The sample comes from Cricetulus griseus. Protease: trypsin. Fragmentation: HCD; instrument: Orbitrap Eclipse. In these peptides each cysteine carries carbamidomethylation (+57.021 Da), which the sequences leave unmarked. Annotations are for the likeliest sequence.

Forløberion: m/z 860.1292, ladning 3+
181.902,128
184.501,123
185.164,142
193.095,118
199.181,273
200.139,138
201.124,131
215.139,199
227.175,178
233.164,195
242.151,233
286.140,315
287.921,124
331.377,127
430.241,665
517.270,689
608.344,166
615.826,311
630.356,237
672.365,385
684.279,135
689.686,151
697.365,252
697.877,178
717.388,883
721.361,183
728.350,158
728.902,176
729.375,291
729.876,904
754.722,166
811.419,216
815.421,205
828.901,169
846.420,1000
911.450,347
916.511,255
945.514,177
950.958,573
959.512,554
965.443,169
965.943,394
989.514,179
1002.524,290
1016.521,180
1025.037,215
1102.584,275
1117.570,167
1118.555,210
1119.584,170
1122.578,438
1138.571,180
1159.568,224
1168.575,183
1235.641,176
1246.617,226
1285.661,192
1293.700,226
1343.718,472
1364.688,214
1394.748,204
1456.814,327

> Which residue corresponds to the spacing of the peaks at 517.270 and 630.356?
Measured gap 113.086 versus residue mass 113.084: a match to leucine or isoleucine (L/I).

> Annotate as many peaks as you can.
mz,ion
430.241,y4
517.270,y5
630.356,y6
717.388,y7
846.420,y8
959.512,y9
1122.578,y10
1235.641,y11
1002.524,y19 2+
227.175,b2
916.511,b8
1102.584,b10
608.344,b11 2+
1343.718,b13
672.365,b13 2+
1456.814,b14
728.902,b14 2+
1119.584,y21-NH3 2+
199.181,a2
201.124,internal SI
286.140,internal VGE

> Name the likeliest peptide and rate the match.
  IIPNHELVGELAGLYLESISPSAR (99%)

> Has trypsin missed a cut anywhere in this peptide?
It has none.

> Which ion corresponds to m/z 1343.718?
That peak, m/z 1343.718, is b13: the first 13 residues (IIPNHELVGELAG), charge 1+.